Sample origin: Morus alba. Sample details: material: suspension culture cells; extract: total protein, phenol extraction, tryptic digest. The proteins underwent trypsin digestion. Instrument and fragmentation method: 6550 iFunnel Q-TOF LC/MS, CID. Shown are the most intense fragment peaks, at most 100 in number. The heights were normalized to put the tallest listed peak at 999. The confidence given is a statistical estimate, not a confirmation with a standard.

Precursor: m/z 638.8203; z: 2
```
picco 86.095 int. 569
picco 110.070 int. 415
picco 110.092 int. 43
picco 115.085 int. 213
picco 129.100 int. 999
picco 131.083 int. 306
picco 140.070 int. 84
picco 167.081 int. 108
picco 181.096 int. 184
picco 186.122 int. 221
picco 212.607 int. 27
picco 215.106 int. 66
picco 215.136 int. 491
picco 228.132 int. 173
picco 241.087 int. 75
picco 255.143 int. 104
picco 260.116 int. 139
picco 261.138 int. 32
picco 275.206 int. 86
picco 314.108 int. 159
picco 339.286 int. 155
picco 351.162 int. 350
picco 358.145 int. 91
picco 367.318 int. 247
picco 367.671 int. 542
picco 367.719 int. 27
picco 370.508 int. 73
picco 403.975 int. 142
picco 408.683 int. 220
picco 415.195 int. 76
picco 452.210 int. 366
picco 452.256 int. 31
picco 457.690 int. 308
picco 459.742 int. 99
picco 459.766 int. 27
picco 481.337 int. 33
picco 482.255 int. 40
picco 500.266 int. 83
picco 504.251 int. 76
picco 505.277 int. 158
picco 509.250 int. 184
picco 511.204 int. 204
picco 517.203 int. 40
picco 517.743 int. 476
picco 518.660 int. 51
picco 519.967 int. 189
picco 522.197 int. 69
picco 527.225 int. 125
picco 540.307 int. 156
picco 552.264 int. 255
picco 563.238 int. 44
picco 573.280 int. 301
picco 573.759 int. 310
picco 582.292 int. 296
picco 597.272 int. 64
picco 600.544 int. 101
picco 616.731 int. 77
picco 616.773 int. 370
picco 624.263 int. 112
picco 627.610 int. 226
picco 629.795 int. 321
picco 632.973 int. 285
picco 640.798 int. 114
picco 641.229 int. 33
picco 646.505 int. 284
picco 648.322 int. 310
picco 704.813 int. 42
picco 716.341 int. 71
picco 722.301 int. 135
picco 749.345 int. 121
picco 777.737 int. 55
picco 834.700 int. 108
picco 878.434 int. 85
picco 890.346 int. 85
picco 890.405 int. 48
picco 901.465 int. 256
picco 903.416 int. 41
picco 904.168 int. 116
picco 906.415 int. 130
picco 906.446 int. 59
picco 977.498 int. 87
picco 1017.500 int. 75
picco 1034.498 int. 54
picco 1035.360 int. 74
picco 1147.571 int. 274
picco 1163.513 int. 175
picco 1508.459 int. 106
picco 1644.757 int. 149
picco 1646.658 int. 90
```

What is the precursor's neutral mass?
The calculation (m/z − 1.00728) × 2 returns 1275.626 Da.

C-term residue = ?
Leucine or isoleucine, L/I.

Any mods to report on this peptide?
Modifications to report: none.

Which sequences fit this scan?
1. IEKEESGKDEL: near certain

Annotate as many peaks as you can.
L/I immonium = 86.095, a2+ = 215.136, b4-H2O+ = 482.255, b4+ = 500.266, y9-NH3++ = 509.250, b10++ = 573.280, y10-NH3++ = 573.759, y6+ = 648.322, b6+ = 716.341, b8+ = 901.465, y8+ = 906.415, y9+ = 1034.498

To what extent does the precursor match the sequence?
The theoretical value, m/z 638.8170, yields a relative error of +5.2 ppm.

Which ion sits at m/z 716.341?
It is b6+ at m/z 716.341: the first 6 residues (IEKEES), charge 1+.

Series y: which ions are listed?
y6, y8 and y9.